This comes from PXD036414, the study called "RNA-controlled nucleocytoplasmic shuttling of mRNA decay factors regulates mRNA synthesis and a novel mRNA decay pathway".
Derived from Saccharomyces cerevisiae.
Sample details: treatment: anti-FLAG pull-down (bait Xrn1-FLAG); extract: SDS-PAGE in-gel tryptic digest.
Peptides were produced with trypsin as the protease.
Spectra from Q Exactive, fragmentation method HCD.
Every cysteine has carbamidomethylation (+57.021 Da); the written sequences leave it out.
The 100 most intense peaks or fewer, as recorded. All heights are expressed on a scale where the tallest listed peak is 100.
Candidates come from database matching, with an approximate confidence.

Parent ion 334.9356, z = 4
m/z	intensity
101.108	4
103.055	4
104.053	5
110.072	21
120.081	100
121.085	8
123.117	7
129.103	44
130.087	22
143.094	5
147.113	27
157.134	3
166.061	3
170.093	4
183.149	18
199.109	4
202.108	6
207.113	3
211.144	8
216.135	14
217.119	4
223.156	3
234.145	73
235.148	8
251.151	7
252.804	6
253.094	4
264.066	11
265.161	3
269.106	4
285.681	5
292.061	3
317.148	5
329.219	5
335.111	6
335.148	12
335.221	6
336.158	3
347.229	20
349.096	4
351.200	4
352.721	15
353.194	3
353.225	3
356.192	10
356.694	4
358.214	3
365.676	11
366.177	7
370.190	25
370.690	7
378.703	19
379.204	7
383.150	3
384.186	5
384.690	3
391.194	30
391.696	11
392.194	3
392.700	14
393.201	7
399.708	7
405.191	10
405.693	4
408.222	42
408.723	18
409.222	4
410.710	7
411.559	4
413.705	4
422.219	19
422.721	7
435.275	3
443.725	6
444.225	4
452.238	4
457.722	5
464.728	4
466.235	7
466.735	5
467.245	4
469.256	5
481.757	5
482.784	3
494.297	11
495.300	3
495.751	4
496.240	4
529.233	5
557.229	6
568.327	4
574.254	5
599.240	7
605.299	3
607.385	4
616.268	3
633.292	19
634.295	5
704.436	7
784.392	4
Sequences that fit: {"NMHLHPLFLSK": "confident"}
Formula: C62H97N17O14S
Protein match: 5'-3' exoribonuclease 1 (XRN1, P22147)
Residues: 990-1000
Organism: Saccharomyces cerevisiae
Fragment matches: 147.113 is y1+ | 234.145 is y2+ | 347.229 is y3+ | 494.297 is y4+ | 607.385 is y5+ | 704.436 is y6+ | 352.721 is y6++ | 383.150 is b3+ | 633.292 is b5+ | 317.148 is b5++ | 365.676 is b6++ | 422.219 is b7++ | 495.751 is b8++ | 129.103 is y1-H2O+ | 130.087 is y1-NH3+ | 216.135 is y2-H2O+ | 217.119 is y2-NH3+ | 329.219 is y3-H2O+ | 616.268 is b5-NH3+ | 413.705 is b7-NH3++ | 605.299 is a5+ | 183.149 is int PL-CO | 211.144 is int PL | 223.156 is int HL-CO | 251.151 is int HL | 269.106 is int MH | 358.214 is int PLF | 101.108 is K immonium | 104.053 is M immonium | 110.072 is H immonium | 120.081 is F immonium | 121.085 is F immonium iso1 | 235.148 is y2+ iso1 | 353.225 is y6++ iso1 | 366.177 is b6++ iso1 | 422.721 is b7++ iso1 | 495.300 is y4+ iso1 | 634.295 is b5+ iso1